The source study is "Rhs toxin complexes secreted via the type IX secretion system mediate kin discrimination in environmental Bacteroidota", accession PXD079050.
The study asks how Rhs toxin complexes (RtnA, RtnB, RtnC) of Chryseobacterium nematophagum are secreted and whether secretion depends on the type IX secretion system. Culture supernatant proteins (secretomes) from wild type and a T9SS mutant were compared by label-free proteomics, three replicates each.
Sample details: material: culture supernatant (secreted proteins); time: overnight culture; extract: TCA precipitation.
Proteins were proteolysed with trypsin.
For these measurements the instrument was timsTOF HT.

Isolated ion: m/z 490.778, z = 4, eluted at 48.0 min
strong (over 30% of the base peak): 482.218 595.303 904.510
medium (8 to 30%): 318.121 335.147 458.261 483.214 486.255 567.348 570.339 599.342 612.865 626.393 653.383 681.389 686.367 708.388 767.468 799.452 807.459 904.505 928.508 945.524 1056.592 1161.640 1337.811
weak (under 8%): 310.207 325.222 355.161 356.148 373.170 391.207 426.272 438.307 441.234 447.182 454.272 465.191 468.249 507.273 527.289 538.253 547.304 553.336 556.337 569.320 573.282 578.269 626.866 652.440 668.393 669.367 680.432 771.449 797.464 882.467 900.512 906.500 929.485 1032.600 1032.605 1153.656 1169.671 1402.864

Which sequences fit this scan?
KDEILSLEKPVIIFC[+57.0215]R
Reliability: near certain
Next best: none close

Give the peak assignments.
y2 at 335.147; y3 at 482.218; y4 at 595.303; y5 at 708.388; y6 at 807.459; y7 at 904.510; y8 at 1032.600; y9 at 1161.640; y11^2 at 681.389; b3 at 373.170; b4 at 486.255; b5 at 599.342; b6 at 686.367; b7 at 799.452; b8 at 928.508; b9 at 1056.592; b10 at 1153.656; b11^2 at 626.866; y2-NH3 at 318.121; y3-NH3 at 465.191; y4-NH3 at 578.269; b3-H2O at 355.161; b3-NH3 at 356.148; b4-H2O at 468.249; a4 at 458.261; internal KPV at 325.222; internal KPVI at 438.307

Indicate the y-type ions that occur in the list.
y2, y3, y4, y5, y6, y7, y8, y9 and y11.

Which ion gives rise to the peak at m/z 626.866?
It is b11^2 at m/z 626.866: the first 11 residues (KDEILSLEKPV), charge 2+.

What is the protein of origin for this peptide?
Rhodanese-like domain-containing protein (D1632_14205, A0A3M7L805), residues 44 to 59 (other genes whose proteins hold it: 1).